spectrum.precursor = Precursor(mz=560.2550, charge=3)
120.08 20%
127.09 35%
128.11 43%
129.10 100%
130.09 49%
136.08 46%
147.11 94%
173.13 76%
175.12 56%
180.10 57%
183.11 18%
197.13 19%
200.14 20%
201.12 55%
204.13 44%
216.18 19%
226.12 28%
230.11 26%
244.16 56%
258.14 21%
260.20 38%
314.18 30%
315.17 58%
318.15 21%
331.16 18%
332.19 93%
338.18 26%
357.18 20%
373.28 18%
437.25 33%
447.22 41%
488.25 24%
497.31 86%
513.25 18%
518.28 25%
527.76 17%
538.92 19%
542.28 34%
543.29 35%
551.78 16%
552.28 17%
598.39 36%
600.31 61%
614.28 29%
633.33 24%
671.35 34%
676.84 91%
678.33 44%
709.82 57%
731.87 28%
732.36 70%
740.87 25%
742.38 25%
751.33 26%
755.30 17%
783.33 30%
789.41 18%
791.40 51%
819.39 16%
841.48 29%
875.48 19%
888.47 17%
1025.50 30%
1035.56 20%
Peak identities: y1 +K (147.11); y6²⁺ (331.16); y12²⁺ (709.82); y13²⁺ +M[Oxidation] (783.33); y1-H2O (129.10); y1-NH3 (130.09); y2-H2O (258.14); y13-CH4SO²⁺ (751.33); b2-CH4SO (197.13); p-CH4SO³⁺ (538.92)
Possible peptides:
  LM[Oxidation]ENGRWDEANAEK [highly likely]
Formula: C69H107N21O26S | Monoisotopic mass: 1677.7417 Da | Explained intensity: 18% | Bonds covered: 4 of 13 | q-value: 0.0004 | From protein: Oxysterol-binding protein 1 (Osbp, Q3B7Z2) | Precursor neutral mass: 1677.743 Da | Residues whose order the peaks leave open: E3-D8, E9-E13

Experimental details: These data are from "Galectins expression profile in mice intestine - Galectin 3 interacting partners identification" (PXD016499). The sample was sourced from Mus musculus. Digested with trypsin. Fragmentation = HCD.